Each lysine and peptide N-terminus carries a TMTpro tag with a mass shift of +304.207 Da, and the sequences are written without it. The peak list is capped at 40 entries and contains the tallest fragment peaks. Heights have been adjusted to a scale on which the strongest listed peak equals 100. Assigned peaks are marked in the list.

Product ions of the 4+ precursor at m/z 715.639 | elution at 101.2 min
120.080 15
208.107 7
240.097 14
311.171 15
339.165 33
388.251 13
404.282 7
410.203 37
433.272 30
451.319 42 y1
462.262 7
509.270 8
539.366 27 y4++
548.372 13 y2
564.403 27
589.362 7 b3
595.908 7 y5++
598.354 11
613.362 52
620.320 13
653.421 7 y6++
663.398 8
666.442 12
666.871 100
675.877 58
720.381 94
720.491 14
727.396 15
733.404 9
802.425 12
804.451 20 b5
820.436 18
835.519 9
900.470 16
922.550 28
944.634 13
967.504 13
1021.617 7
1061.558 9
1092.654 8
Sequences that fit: {"NGLSQPS[+79.9663]EEEVDIPKPK": "85%", "NGLS[+79.9663]QPSEEEVDIPKPK": "5%"}
Localization is not certain.
Modifications: phosphorylation on S7 | Molecular formula: C104[13C]21H207N24[15N]6O42P | Backbone bonds with an ion: 7 of 16 | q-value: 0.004 | Observed mass: 2858.527 Da | Stretches of unproven order: N1-L3, S4-Q5, P6-V11, P14-K15

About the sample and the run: TMT-labelled peptides enriched for phosphopeptides (pS/pT/pY), fractionated, analysed by LC-MS with a 180 min gradient. Conditions of this sample: fraction: 1. Proteins were cut into peptides with trypsin. Tandem mass spectra were obtained by HCD.